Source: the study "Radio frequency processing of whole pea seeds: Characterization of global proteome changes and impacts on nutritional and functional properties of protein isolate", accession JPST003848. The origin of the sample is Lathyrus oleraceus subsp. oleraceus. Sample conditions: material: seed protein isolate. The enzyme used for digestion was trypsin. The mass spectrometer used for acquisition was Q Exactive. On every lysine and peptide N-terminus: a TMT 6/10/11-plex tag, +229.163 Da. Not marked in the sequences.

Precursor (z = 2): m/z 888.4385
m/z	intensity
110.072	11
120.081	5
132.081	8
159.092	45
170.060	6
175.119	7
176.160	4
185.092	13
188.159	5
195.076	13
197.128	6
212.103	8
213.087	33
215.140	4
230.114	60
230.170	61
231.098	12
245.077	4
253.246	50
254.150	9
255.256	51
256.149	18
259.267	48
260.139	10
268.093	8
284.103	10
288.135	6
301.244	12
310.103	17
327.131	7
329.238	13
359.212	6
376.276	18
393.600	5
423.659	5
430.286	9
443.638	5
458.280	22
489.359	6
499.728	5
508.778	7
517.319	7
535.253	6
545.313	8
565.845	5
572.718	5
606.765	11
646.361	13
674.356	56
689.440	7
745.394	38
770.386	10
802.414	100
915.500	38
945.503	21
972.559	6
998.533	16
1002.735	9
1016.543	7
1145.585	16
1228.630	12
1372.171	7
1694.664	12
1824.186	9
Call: VESEAGLTETWNPN
Chance of being right: 99%
Also possible: none
Modified residues: only the fixed ones
Formula: C74[13C]4H119N18[15N]O28
Calculated monoisotopic mass: 1774.8576 Da
Explained intensity: 58%
Observed mass: 1774.862 Da
Order taken from the database: T10-N12, P13-N14
Explained peaks: y2 230.114, b1 329.238, b2 458.280, b3 545.313, b4 674.356, b5 745.394, b6 802.414, b7 915.500, b8 1016.543, b9 1145.585, y2-H2O 212.103, y2-NH3 213.087, y3-NH3 327.131, b8-H2O 998.533, b10-H2O 1228.630, a1 301.244, a2 430.286, a3 517.319, a4 646.361, int(LT-H2O) 197.128, int(LT) 215.140, int(TE) 231.098, int(TW-CO) 260.139, int(TW) 288.135, Imm-W 159.092, cleaved tag 230.170